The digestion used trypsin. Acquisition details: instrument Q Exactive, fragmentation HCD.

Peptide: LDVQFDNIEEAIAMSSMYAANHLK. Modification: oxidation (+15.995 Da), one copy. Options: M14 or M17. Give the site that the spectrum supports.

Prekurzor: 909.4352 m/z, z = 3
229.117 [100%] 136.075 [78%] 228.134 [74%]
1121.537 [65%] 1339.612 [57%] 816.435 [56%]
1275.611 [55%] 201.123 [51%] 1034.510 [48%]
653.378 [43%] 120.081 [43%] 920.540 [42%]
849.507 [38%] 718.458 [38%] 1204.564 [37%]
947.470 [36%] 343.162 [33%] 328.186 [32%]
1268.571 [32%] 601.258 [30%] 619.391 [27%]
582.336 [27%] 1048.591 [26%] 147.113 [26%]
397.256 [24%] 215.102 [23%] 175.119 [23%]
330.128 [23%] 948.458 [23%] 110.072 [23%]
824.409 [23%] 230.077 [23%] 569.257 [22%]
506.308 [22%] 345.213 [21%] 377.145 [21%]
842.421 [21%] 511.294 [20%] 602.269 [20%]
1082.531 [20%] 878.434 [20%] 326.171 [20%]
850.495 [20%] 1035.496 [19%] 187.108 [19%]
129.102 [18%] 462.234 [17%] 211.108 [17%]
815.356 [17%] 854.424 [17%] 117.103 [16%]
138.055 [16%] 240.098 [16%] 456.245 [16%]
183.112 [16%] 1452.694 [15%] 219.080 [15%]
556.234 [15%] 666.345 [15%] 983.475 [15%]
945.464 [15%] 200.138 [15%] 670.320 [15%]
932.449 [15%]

M14, not M17, is consistent with y8 at 947.470, y9 at 1034.510 and y10 at 1121.537. Modification site M14, peptide LDVQFDNIEEAIAM[+15.9949]SSMYAANHLK.

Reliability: high, 99%
Fragment ions: 110.072: H immonium; 120.081: F immonium; 129.102: y1-H2O; 136.075: Y immonium; 147.113: y1; 187.108: int DV-CO; 200.138: int VQ-CO; 201.123: a2; 211.108: b2-H2O; 215.102: int DV; 219.080: int AM[+15.9949]; 228.134: int VQ; 229.117: b2; 230.077: int DN; 328.186: b3; 330.128: int EEA; 343.162: int DVQ; 377.145: int FDN; 397.256: y3; 456.245: b4; 511.294: y4; 582.336: y5; 653.378: y6; 670.320: y12^2+; 815.356: b7-NH3; 816.435: y7; 945.464: b8; 947.470: y8; 1034.510: y9; 1121.537: y10; 1268.571: y11; 1275.611: y12-CH4SO; 1339.612: y12; 1452.694: y13